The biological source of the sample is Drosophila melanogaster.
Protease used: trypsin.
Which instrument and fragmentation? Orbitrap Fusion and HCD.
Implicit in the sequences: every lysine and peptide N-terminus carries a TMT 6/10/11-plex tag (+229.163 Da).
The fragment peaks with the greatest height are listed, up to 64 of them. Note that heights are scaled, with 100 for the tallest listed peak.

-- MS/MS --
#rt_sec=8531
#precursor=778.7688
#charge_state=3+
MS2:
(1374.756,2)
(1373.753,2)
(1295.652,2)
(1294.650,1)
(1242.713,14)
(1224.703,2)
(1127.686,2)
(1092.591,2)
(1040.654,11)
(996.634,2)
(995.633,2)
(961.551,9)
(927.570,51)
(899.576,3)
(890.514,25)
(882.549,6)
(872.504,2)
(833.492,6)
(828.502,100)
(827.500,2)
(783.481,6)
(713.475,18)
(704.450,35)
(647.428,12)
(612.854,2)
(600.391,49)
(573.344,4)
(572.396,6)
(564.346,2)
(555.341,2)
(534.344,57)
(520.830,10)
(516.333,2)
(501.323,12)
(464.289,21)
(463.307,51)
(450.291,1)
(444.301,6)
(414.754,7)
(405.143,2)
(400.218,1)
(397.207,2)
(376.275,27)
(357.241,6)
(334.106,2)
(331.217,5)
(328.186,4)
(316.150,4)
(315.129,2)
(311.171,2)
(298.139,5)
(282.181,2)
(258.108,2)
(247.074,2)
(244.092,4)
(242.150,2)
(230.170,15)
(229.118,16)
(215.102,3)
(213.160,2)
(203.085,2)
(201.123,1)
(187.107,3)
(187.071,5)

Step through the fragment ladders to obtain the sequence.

Precursor neutral mass is 2333.285 Da (m/z 778.7688, charge state 3+).

We read the y series from the C-terminus, starting from water plus a proton (19.018):
y1 376.275: +357.257 = K(+229.16)
y2 463.307: +87.032 = S
y3 534.344: +71.037 = A
y4 647.428: +113.084 = L/I
y5 704.450: +57.022 = G
y6 833.492: +129.042 = E
y7 890.514: +57.022 = G
y8 961.551: +71.037 = A
y9 1092.591: +131.040 = M
y11 1294.650: +202.059 = tentatively A + M, or C + V, or D + S, order unknown
Delta mass, final y ion to intact peptide (MH+): 1039.64 = an unread stretch

b series from the N-terminal end, starting value H+ (1.007):
b1 331.217: +330.210 = T with the terminal +229.16
b2 444.301: +113.084 = L/I
b3 501.323: +57.022 = G
b4 600.391: +99.068 = V
b5 713.475: +113.084 = L/I
b6 828.502: +115.027 = D
b7 927.570: +99.068 = V
b8 1040.654: +113.084 = L/I
b9 1127.686: +87.032 = S
b10 1242.713: +115.027 = D
b11 1373.753: +131.040 = M

The match is TLGVIDVLSDMAGEGLASK (calculated mass 2333.292 Da). These steps cannot tell L from I.

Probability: 0.99
Identified fragments:
187.071	int. GE
187.107	int. DV-CO
201.123	int. LS
203.085	int. MA
213.160	int. VI
215.102	int. DV
229.118	int. ID
230.170	whole tag
242.150	int. GLA
244.092	int. GEG
247.074	int. DM
258.108	int. AGE
298.139	int. LSD-H2O
315.129	int. AGEG
316.150	int. LSD
328.186	int. VID
331.217	b1
334.106	int. SDM
376.275	y1
405.143	int. SDMA
444.301	b2
463.307	y2
501.323	b3
516.333	y3-H2O
534.344	y3
572.396	a4
600.391	b4
647.428	y4
704.450	y5
713.475	b5
828.502	b6
833.492	y6
872.504	y7-H2O
890.514	y7
899.576	a7
927.570	b7
961.551	y8
1040.654	b8
1092.591	y9
1127.686	b9
1224.703	b10-H2O
1242.713	b10
1294.650	y11
1295.652	y11 iso1
1373.753	b11
1374.756	b11 iso1